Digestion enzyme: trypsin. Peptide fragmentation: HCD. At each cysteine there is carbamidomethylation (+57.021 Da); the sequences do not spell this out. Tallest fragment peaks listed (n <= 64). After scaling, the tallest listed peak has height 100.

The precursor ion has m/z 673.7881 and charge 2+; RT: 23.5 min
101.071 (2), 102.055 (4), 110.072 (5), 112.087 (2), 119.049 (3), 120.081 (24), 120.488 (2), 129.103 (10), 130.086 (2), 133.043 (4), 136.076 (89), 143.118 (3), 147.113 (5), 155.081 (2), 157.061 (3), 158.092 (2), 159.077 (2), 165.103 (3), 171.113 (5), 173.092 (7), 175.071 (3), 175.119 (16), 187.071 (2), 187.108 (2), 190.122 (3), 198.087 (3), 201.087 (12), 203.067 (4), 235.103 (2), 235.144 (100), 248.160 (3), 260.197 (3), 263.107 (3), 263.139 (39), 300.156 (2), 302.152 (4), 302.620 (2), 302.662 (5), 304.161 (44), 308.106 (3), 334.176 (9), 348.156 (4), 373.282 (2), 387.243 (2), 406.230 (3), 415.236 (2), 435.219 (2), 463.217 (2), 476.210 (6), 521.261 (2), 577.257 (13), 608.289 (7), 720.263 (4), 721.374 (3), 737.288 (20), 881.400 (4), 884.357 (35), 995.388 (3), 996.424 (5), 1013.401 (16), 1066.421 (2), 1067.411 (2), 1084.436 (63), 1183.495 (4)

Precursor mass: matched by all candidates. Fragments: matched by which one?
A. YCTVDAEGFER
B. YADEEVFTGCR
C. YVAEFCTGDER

Option C.

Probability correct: 0.99
Identified fragments:
ion	m/z
y1	175.119
y2	304.161
y4	476.210
y5	577.257
y6	737.288
y7	884.357
y8	1013.401
y9	1084.436
y10	1183.495
b2	263.139
b3	334.176
b4	463.217
y1-NH3	158.092
y6-NH3	720.263
y8-H2O	995.388
y9-H2O	1066.421
y9-NH3	1067.411
a2	235.144
internal VA-CO	143.118
internal TG	159.077
internal VA	171.113
internal AE-CO	173.092
internal AE	201.087
internal VAE	300.156
internal FC	308.106
internal AEF	348.156
imm E	102.055
imm R-NH3	112.087
imm F	120.081
imm C(cam)	133.043
imm Y	136.076